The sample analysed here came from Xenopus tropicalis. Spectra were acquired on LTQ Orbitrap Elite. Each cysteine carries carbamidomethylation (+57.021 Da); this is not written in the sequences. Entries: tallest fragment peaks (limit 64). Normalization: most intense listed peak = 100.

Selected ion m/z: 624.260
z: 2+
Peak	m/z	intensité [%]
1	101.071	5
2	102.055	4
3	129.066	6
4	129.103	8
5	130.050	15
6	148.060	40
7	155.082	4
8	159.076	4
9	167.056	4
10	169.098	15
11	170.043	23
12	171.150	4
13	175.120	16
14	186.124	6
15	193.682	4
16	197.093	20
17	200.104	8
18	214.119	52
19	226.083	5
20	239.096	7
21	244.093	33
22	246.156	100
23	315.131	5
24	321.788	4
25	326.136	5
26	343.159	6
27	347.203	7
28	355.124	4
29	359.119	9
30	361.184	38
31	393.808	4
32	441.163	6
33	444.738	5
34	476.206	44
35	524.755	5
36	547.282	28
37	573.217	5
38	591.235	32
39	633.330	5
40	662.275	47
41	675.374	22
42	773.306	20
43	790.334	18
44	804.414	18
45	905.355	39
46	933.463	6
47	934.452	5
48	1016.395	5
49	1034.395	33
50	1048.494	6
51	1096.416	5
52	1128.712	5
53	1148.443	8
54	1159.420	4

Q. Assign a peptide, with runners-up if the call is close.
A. VNEDQADN(deam)DAR (confidence 0.99)

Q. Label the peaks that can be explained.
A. y_1 at 175.120, y_2 at 246.156, y_3 at 361.184, y_4 at 476.206, y_5 at 591.235, y_6 at 662.275, y_7 at 790.334, y_8 at 905.355, y_9 at 1034.395, y_10 at 1148.443, b_2 at 214.119, b_3 at 343.159, y_5-H2O at 573.217, y_7-NH3 at 773.306, y_9-H2O at 1016.395, b_2-NH3 at 197.093, b_3-NH3 at 326.136, b_4-NH3 at 441.163, a_2 at 186.124, int QA at 200.104, int NE-H2O at 226.083, int NE at 244.093, int DQA at 315.131, int NED at 359.119, immonium Q at 101.071, immonium E at 102.055

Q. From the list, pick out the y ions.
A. y1, y2, y3, y4, y5, y6, y7, y8, y9 and y10.

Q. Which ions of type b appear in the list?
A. b2 and b3.